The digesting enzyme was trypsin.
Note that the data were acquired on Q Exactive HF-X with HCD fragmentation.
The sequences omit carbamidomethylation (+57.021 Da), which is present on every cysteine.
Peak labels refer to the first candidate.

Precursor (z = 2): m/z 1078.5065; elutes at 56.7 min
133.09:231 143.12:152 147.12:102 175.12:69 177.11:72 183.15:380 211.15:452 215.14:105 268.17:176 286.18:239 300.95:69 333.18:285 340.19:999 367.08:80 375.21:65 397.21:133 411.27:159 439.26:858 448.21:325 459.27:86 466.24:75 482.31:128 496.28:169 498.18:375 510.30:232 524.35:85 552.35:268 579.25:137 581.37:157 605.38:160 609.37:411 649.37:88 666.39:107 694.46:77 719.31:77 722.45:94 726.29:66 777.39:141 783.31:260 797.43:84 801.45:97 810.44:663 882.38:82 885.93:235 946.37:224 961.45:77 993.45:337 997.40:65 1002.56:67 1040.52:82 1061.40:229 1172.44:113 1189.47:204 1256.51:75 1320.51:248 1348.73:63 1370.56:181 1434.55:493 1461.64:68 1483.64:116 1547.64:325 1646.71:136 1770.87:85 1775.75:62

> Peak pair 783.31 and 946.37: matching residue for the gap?
For a gap of 163.06, the match is tyrosine (Y), with residue mass 163.06.

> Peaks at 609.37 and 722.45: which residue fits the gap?
They sit 113.08 apart, and that matches leucine or isoleucine (L/I) (residue mass 113.08).

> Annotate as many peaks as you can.
| m/z | ion |
|---|---|
| 147.12 | y1 +K |
| 333.18 | y3 +GE |
| 448.21 | y4 +N(+0.98) |
| 579.25 | y5 +M |
| 726.29 | y6 +M(+15.99) |
| 783.31 | y7 +G |
| 946.37 | y8 +Y |
| 1061.40 | y9 +D |
| 1189.47 | y10 +Q |
| 1320.51 | y11 +M |
| 1434.55 | y12 +N |
| 1547.64 | y13 +I |
| 1646.71 | y14 +V |
| 1775.75 | y15 +E |
| 993.45 | y17++ +PL |
| 268.17 | b3 +GIP |
| 510.30 | b5 +LE |
| 609.37 | b6 +V |
| 722.45 | b7 +I |
| 719.31 | y7-CH4SO |
| 882.38 | y8-CH4SO |
| 997.40 | y9-CH4SO |
| 1172.44 | y10-NH3 |
| 1256.51 | y11-CH4SO |
| 1370.56 | y12-CH4SO |
| 1483.64 | y13-CH4SO |
| 961.45 | y17-CH4SO++ |
| 143.12 | a2 |
| 482.31 | a5 |
| 581.37 | a6 |
| 694.46 | a7 |
| 340.19 | PLE internal |
| 439.26 | PLEV internal |
| 552.35 | PLEVI internal |
| 666.39 | PLEVIN internal |

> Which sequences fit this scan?
GIPLEVINMQDYGM(+15.99)MN(+0.98)GEK - 0.95

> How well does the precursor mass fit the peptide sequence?
Error in ppm: +16.2 (calculated m/z 1078.4891).

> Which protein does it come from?
PTS sugar transporter subunit IIB (MX635_03815, A0AAW8R6Y7, Carnobacterium divergens), residues 77 to 95; it is shared, with other genes numbering 2.